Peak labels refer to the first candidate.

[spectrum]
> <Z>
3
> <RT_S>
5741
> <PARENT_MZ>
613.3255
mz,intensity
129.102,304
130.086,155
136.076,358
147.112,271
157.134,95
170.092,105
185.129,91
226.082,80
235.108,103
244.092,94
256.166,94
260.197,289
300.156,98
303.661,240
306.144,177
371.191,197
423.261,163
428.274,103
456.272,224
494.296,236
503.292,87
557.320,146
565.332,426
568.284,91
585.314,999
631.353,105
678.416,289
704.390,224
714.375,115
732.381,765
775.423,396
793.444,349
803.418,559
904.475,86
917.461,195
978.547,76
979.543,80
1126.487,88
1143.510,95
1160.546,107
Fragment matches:
- y1-H2O, 129.102
- y1-NH3, 130.086
- Y immonium, 136.076
- y1, 147.112
- internal LA-CO, 157.134
- internal LA, 185.129
- internal AY, 235.108
- internal QD, 244.092
- internal LAA, 256.166
- y2, 260.197
- internal DLA, 300.156
- internal AAY, 306.144
- internal DLAA, 371.191
- y3, 423.261
- a3, 428.274
- b3, 456.272
- y4, 494.296
- a4, 557.320
- y5, 565.332
- b4-NH3, 568.284
- b4, 585.314
- y6, 678.416
- a5, 704.390
- b5-H2O, 714.375
- b5, 732.381
- a6, 775.423
- y7, 793.444
- b6, 803.418
- y8-NH3, 904.475
- b7, 917.461
- b9-NH3, 1143.510
- b9, 1160.546
Peptide call: RWLEFANQDLAAYIK (prob. 99%)
Mass error: +1.3 ppm
Intensity explained: 90%
Protein's organism: Streptococcus mutans

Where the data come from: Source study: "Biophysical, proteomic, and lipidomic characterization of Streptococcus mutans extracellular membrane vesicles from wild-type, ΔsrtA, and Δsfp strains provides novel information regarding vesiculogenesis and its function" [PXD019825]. The sample material stems from Streptococcus mutans serotype C. Protease for the digest: trypsin. These spectra were measured on Q Exactive HF.